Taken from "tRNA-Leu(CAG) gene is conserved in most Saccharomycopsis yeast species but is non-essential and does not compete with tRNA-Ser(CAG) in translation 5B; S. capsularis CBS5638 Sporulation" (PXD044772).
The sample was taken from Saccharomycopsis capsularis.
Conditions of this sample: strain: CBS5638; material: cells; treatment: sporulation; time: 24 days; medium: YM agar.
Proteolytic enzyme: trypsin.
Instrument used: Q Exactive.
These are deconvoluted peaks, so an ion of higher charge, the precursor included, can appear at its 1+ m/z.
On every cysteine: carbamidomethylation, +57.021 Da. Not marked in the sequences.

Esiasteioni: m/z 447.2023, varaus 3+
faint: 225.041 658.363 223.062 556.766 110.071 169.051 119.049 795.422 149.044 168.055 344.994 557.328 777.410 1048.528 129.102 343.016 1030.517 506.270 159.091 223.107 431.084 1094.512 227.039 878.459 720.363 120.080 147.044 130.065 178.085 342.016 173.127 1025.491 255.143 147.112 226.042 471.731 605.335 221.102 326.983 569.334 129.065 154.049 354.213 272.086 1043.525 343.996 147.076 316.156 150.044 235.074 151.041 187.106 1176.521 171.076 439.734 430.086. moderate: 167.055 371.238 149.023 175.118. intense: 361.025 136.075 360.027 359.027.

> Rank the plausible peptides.
YSM[Oxidation]M[Oxidation]HTWPVR
Reliability: confident

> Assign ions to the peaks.
Imm-Y (136.075) | y_3 (371.238) | y_1 (175.118) | y_5 (658.363) | Imm-H (110.071) | y_6 (795.422) | y_6-H2O (777.410) | Imm-W (159.091) | a_2 (223.107) | y_7-CH4SO (878.459) | y_8-CH4SO (1025.491) | y_7++ (471.731) | y_3-NH3 (354.213) | y_9 (1176.521) | y_7-CH4SO++ (439.734)